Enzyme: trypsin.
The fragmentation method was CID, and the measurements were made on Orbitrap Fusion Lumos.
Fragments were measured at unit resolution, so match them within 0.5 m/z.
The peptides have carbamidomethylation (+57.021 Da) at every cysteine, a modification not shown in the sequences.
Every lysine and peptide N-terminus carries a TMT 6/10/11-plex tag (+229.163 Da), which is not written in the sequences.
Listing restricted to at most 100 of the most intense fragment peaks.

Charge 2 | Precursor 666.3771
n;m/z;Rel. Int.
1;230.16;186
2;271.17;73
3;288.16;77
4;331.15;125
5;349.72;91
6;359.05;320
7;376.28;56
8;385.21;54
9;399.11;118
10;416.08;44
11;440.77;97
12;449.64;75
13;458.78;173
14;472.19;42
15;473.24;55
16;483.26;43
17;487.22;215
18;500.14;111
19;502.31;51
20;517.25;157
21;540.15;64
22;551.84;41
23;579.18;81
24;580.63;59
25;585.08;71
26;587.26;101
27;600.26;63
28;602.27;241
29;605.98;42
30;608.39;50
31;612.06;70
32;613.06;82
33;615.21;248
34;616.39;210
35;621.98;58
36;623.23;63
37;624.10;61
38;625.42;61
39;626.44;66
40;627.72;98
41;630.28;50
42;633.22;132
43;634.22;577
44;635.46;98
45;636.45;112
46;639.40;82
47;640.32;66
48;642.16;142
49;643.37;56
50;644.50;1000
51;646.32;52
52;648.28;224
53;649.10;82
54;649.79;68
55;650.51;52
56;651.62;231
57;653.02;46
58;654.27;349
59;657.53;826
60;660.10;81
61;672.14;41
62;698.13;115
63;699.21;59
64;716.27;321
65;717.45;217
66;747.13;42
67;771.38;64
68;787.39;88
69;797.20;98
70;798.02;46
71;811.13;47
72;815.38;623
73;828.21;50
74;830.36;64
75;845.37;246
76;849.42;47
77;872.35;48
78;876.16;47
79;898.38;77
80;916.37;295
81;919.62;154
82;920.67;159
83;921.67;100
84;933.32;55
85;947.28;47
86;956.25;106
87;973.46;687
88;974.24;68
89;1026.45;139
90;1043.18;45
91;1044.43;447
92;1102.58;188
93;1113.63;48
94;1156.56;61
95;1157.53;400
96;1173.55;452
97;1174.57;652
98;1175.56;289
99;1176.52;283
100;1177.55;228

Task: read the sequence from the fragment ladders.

A neutral mass of 1330.740 Da follows from the precursor at m/z 666.3771 with charge 2+.

Series: y; read from: C-terminus; start: water plus a proton (19.018):
y2 288.16: +269.14 = a gap, perhaps L/I + R
y3 416.08: +127.92 = Q
y4 517.25: +101.17 = T
y(n) 845.37: +328.12 = a gap, not read here
y(n) 973.46: +128.09 = Q
MH+ exceeds the last y ion by 358.29, corresponding to E with the terminal +229.16

Take a proton (1.007) as the start and read the b series from the N-terminus:
b1 359.05: +358.04 = E with the terminal +229.16
b2 487.22: +128.17 = Q
b3 615.21: +127.99 = Q
b4 716.27: +101.06 = T
b5 815.38: +99.11 = V
b6 916.37: +100.99 = T
b7 1044.43: +128.06 = Q
b8 1157.53: +113.10 = L/I
Last b ion to whole peptide (MH+, less water): 156.21 = R

The peptide assignment is EQQTVTQLR, for which the calculated mass is 1330.741 Da. The mass differences alone cannot distinguish L from I.

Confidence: 0.99
Interpreted peaks: 271.17 [y2-NH3], 288.16 [y2], 331.15 [a1], 359.05 [b1], 399.11 [y3-NH3], 416.08 [y3], 487.22 [b2], 500.14 [y4-NH3], 517.25 [y4], 587.26 [a3], 615.21 [b3], 657.53 [p-H2O 2+], 716.27 [b4], 787.39 [a5], 815.38 [b5], 845.37 [y7], 898.38 [b6-H2O], 916.37 [b6], 973.46 [y8], 1026.45 [b7-H2O], 1044.43 [b7], 1157.53 [b8]